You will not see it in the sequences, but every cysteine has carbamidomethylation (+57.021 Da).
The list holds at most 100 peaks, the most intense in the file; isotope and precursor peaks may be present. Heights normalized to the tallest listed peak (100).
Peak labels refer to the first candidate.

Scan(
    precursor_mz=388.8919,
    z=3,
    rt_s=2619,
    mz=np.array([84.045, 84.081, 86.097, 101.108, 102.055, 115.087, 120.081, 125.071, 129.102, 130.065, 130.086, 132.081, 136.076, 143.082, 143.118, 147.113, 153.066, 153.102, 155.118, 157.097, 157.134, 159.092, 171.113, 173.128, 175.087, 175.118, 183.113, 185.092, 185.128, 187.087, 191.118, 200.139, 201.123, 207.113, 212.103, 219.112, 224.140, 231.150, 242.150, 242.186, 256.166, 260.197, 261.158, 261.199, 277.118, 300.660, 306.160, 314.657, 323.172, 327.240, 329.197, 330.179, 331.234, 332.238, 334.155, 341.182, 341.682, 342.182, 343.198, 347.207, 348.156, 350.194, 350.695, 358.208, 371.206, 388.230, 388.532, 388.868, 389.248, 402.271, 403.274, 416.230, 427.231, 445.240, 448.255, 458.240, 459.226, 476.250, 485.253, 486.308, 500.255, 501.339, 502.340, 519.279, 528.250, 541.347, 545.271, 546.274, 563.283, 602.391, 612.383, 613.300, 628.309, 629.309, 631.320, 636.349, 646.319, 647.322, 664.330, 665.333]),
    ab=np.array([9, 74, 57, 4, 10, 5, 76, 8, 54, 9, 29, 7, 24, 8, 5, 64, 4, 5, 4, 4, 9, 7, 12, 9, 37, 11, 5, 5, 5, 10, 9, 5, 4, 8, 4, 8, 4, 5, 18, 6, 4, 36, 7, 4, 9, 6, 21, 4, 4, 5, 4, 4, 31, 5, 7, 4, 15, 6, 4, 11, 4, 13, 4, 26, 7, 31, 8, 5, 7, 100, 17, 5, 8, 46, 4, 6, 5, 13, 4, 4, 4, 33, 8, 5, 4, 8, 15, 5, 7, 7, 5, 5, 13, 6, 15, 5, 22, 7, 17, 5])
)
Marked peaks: 147.113 y1 +K; 260.197 y2 +I; 331.234 y3 +A; 402.271 y4 +A; 501.339 y5 +V; 602.391 y6 +T; 200.139 b2 +KA; 347.207 b3 +F; 476.250 b4 +E; 563.283 b5 +S; 664.330 b6 +T; 129.102 y1-H2O; 130.086 y1-NH3; 242.186 y2-H2O; 183.113 b2-NH3; 329.197 b3-H2O; 330.179 b3-NH3; 458.240 b4-H2O; 459.226 b4-NH3; 545.271 b5-H2O; 646.319 b6-H2O; 101.108 a1; 448.255 a4; 115.087 internal-AA-CO; 143.082 internal-AA; 143.118 internal-VA-CO; 157.134 internal-AI-CO; 171.113 internal-VA; 173.128 internal-TV-CO; 185.128 internal-AI; 191.118 internal-AF-CO; 201.123 internal-TV; 219.112 internal-AF; 242.150 internal-VAA; 256.166 internal-AAI; 277.118 internal-FE; 343.198 internal-TVAA; 348.156 internal-AFE; 84.045 imm E-H2O; 84.081 imm K-NH3; 86.097 imm L/I; 102.055 imm E; 120.081 imm F; 261.199 y2 13C; 332.238 y3 13C; 403.274 y4 13C; 502.340 y5 13C; 546.274 b5-H2O 13C; 647.322 b6-H2O 13C; 665.333 b6 13C
Best match: KAFESTVAAIK
Posterior probability: 99%
Modified residues: none
Calculated mass: 1163.6550 Da
Mass error: -1.0 ppm
Matched intensity: 65%
Cleavages seen: 9 of 10
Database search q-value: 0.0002
Residues the ladder does not order: K1-A2

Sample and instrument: Source species: Segatella baroniae B14. Protease: trypsin. Fragmentation by HCD; spectra measured on Q Exactive HF.